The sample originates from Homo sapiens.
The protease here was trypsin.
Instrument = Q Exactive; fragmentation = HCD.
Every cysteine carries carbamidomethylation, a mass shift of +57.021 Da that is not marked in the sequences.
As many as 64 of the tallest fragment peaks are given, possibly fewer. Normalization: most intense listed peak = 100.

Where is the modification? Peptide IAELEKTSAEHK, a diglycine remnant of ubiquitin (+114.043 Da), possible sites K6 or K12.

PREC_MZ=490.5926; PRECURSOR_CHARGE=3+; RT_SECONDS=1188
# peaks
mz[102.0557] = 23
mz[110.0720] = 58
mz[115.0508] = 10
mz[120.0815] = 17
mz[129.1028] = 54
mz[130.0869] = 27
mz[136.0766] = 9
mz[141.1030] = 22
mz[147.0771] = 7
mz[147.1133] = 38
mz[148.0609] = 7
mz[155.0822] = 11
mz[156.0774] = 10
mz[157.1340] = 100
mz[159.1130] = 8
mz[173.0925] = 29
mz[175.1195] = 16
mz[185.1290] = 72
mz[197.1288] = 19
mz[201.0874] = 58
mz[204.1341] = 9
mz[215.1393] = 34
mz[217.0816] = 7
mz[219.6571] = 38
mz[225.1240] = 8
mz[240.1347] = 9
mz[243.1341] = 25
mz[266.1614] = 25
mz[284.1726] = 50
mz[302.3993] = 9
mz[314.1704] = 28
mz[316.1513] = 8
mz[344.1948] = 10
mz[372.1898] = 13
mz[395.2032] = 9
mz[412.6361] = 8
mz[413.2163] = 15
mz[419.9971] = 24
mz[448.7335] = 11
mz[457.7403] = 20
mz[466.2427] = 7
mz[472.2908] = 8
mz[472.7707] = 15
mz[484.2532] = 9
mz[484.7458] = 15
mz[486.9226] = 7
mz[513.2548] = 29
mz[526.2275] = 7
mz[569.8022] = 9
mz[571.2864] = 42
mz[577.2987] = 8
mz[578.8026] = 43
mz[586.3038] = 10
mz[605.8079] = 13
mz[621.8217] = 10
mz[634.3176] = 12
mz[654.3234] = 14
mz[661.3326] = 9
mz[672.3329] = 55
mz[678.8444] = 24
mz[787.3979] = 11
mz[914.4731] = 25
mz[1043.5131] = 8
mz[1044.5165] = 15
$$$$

K6 bears the modification, and the peptide is IAELEK(gg)TSAEHK. It is K6, and not K12, that fits y2 at 284.1726, y5 at 571.2864 and y6 at 672.3329.

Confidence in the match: 99%
Annotation: {"147.11": "y1", "284.17": "y2", "413.22": "y3", "484.25": "y4", "571.29": "y5", "672.33": "y6", "914.47": "y7", "457.74": "y7(2+)", "1043.51": "y8", "578.80": "y9(2+)", "678.84": "y11(2+)", "185.13": "b2", "314.17": "b3", "129.10": "y1-H2O", "130.09": "y1-NH3", "266.16": "y2-H2O", "395.20": "y3-H2O", "466.24": "y4-H2O", "654.32": "y6-H2O", "448.73": "y7-H2O(2+)", "513.25": "y8-H2O(2+)", "569.80": "y9-H2O(2+)", "634.32": "y10-H2O(2+)", "157.13": "a2", "173.09": "internal-AE-CO", "201.09": "internal-AE", "215.14": "internal-EL-CO", "225.12": "internal-EL-H2O", "243.13": "internal-EL", "344.19": "internal-K(gg)T", "372.19": "internal-EK(gg)", "102.06": "Imm-E", "110.07": "Imm-H"}